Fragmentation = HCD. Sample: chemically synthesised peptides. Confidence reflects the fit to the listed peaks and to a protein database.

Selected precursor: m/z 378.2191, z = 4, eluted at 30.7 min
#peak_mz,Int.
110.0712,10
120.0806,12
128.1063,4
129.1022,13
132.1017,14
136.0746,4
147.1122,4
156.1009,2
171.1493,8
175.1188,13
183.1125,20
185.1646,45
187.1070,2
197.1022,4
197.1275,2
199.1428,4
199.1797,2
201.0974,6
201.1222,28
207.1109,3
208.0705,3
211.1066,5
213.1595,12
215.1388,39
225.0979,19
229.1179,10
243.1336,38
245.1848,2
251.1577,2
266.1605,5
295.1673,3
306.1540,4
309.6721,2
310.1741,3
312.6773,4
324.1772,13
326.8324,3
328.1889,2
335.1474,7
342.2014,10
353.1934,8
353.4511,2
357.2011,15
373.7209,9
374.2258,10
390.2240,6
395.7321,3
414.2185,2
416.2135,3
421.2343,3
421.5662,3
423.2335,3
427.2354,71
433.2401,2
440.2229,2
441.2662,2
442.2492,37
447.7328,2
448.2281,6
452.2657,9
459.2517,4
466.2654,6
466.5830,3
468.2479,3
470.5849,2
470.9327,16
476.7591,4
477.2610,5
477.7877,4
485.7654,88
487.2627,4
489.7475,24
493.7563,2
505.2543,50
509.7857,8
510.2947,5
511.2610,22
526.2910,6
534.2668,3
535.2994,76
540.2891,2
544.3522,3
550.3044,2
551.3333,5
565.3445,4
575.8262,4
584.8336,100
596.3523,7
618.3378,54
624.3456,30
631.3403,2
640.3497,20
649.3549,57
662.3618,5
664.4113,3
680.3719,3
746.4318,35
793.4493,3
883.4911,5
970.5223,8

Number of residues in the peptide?
It has 13 residues.

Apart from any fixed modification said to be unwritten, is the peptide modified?
Yes. Mods: carbamidomethylation on C12.

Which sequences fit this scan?
VLEVVSHKIGLC(+57.02)R
Probability correct: 0.99

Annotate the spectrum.
- 110.0712: immonium H
- 171.1493: internal-VV-CO
- 175.1188: y1
- 185.1646: a2
- 187.1070: internal-VS
- 197.1022: internal-SH-CO
- 199.1428: internal-VV
- 201.1222: internal-EV-CO
- 211.1066: internal-EV-H2O
- 213.1595: b2
- 215.1388: internal-LE-CO
- 225.0979: internal-SH
- 229.1179: internal-EV
- 243.1336: internal-LE
- 266.1605: internal-HK
- 295.1673: y7+++
- 309.6721: y5++
- 324.1772: y8+++
- 335.1474: y2
- 342.2014: b3
- 353.1934: internal-SHK
- 353.4511: y12++++
- 357.2011: y9+++
- 373.7209: y6++
- 390.2240: y10+++
- 423.2335: internal-VVSH
- 433.2401: y11+++
- 441.2662: b4
- 442.2492: y7++
- 448.2281: y3
- 470.9327: y12+++
- 476.7591: y8-H2O++
- 485.7654: y8++
- 505.2543: y4
- 526.2910: y9-H2O++
- 535.2994: y9++
- 575.8262: y10-H2O++
- 584.8336: y10++
- 618.3378: y5
- 640.3497: y11-H2O++
- 649.3549: y11++
- 746.4318: y6
- 883.4911: y7
- 970.5223: y8